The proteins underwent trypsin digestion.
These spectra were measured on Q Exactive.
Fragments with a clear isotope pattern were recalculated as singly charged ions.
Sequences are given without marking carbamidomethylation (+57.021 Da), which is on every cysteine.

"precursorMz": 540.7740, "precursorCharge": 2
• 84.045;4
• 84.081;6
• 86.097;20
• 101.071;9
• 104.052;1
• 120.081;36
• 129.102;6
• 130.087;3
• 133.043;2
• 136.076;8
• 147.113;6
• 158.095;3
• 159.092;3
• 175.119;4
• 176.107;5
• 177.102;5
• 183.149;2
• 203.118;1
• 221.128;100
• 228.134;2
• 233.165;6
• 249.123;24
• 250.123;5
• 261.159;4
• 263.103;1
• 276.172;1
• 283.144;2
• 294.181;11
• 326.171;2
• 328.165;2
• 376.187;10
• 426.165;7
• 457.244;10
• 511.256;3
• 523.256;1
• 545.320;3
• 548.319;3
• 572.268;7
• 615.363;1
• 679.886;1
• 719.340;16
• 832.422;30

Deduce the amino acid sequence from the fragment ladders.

Precursor: m/z 540.7740; charge: 2+; neutral mass: 1079.533 Da.

y ions in order from the C-terminus, measured from water plus a proton (19.018):
y1 147.113: +128.095 = K
y2 294.181: +147.068 = F
y3 457.244: +163.063 = Y
y4 572.268: +115.024 = D
y5 719.340: +147.072 = F
y6 832.422: +113.082 = L/I
Remainder from the last y ion to MH+: 248.12 = a gap consistent with F + T

Reading, N- to C-terminus: (248.12 Da)LFDYFK (unresolved stretches are given as masses). Each L may be isoleucine.

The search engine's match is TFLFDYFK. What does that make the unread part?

Gap 248.12 -> TF (248.116)
Total: 1079.533 Da calculated, 1079.533 Da from the precursor.

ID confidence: 99%
Peaks accounted for: 221.128 is a2, 120.081 is imm. F, 832.422 is y6, 249.123 is b2, 86.097 is imm. L/I, 719.340 is y5, 294.181 is y2, 457.244 is y3, 376.187 is LFD internal, 136.076 is imm. Y, 426.165 is FDY internal, 572.268 is y4, 233.165 is FL-CO internal, 147.113 is y1, 84.081 is imm. K-NH3, 129.102 is y1-H2O, 261.159 is FL internal, 130.087 is y1-NH3, 523.256 is FLFD internal, 276.172 is y2-H2O, 263.103 is FD internal